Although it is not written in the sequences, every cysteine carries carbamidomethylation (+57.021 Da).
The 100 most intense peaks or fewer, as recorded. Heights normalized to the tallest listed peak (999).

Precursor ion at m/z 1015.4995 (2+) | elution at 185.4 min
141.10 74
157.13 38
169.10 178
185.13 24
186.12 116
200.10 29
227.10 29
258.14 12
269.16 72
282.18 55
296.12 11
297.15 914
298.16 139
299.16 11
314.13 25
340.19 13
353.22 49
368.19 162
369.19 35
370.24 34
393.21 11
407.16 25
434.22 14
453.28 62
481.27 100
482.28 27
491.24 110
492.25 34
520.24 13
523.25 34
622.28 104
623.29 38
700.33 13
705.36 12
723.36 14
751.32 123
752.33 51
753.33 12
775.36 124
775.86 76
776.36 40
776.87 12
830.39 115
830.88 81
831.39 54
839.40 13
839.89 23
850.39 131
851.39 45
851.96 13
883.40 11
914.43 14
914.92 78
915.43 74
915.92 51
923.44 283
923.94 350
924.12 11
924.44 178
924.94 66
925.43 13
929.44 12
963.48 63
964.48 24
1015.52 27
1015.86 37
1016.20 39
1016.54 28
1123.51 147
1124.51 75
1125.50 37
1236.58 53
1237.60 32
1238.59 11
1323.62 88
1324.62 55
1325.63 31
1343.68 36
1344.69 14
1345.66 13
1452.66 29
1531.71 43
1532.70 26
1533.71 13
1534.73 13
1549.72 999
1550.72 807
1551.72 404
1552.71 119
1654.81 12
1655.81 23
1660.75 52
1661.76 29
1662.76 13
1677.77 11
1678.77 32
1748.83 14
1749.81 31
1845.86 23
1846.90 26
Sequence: ALPAQPESLCIVEMGGTEK
Conf.: almost certain
Modifications: only the fixed ones
Theoretical neutral mass: 2028.9860 Da
Error: -0.8 ppm
Bonds covered: 13 of 18
Peak labels:
- internal-PA-CO, 141.10
- a2+, 157.13
- internal-PA, 169.10
- b2+, 185.13
- internal-AQ, 200.10
- internal-PE, 227.10
- y2-H2O+, 258.14
- b3+, 282.18
- internal-PES-H2O, 296.12
- internal-PAQ, 297.15
- internal-PAQ isotope, 298.16
- internal-PAQ 2nd isotope, 299.16
- internal-PES, 314.13
- b4+, 353.22
- y4+, 434.22
- a5+, 453.28
- b5+, 481.27
- b5+ isotope, 482.28
- y5+, 491.24
- y5+ isotope, 492.25
- internal-PAQPE, 523.25
- y6+, 622.28
- y6+ isotope, 623.29
- internal-PESLCI, 700.33
- y7+, 751.32
- y7+ isotope, 752.33
- y7+ 2nd isotope, 753.33
- y14++, 775.36
- y14++ isotope, 775.86
- y14++ 2nd isotope, 776.36
- y14++ 3rd isotope, 776.87
- y15-H2O++, 830.39
- y15-H2O++ isotope, 830.88
- y15-H2O++ 2nd isotope, 831.39
- y15++, 839.40
- y15++ isotope, 839.89
- y8+, 850.39
- y8+ isotope, 851.39
- y17-H2O++, 914.43
- y17-NH3++, 914.92
- y17-NH3++ isotope, 915.43
- y17-NH3++ 2nd isotope, 915.92
- y17++, 923.44
- y17++ isotope, 923.94
- y17++ 2nd isotope, 924.44
- y17++ 3rd isotope, 924.94
- y9+, 963.48
- y9+ isotope, 964.48
- y10+, 1123.51
- y10+ isotope, 1124.51
- y10+ 2nd isotope, 1125.50
- y12+, 1323.62
- y12+ isotope, 1324.62
- y12+ 2nd isotope, 1325.63
- y13+, 1452.66
- y14-H2O+, 1531.71
- y14-H2O+ isotope, 1532.70
- y14-H2O+ 2nd isotope, 1533.71
- y14+, 1549.72
- y14+ isotope, 1550.72
- y14+ 2nd isotope, 1551.72
- y14+ 3rd isotope, 1552.71
- y15-NH3+, 1660.75
- y15-NH3+ isotope, 1661.76
- y15-NH3+ 2nd isotope, 1662.76
- y15+, 1677.77
- y17+, 1845.86

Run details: Species of origin: Homo sapiens. Experimental condition: strain: K562; treatment: none (nuclear proteome); extract: nuclear extract, FASP digest; method: label-free, SAX fractionation; fraction: SAX pH 8. Peptides were fragmented with HCD.